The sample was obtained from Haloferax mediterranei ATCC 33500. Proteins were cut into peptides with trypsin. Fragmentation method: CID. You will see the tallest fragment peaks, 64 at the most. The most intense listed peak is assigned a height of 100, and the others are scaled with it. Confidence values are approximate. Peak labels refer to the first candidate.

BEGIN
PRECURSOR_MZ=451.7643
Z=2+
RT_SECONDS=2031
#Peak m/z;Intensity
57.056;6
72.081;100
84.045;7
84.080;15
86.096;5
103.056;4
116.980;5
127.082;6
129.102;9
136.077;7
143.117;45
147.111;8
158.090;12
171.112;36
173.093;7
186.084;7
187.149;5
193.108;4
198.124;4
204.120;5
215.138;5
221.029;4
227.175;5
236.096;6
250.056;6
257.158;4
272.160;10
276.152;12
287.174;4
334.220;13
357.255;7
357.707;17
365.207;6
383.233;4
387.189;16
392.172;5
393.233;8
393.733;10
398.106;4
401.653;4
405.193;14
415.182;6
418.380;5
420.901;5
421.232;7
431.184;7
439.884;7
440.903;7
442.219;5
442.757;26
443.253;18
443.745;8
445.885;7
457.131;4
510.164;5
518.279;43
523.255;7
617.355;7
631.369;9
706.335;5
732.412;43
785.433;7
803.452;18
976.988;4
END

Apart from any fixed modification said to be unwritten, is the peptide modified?
No modifications to list.

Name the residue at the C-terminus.
K = lysine.

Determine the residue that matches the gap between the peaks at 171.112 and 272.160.
The residue mass of threonine (T) is 101.048, which matches the gap of 101.048.

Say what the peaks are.
- y1, 147.111
- y2, 276.152
- y3, 405.193
- y4, 518.279
- y5, 631.369
- y6, 732.412
- y7, 803.452
- b2, 171.112
- b3, 272.160
- y1-H2O, 129.102
- y3-H2O, 387.189
- y6-H2O^2+, 357.707
- y7-H2O, 785.433
- a2, 143.117
- parent-H2O^2+, 442.757
- parent-NH3^2+, 443.253
- AT internal, 173.093
- TL internal, 215.138
- LI internal, 227.175
- imm(V), 72.081
- imm(E-H2O), 84.045
- imm(K-NH3), 84.080
- imm(L/I), 86.096

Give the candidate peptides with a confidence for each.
{"VATLIEEK": "99%"}

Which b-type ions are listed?
b2 and b3.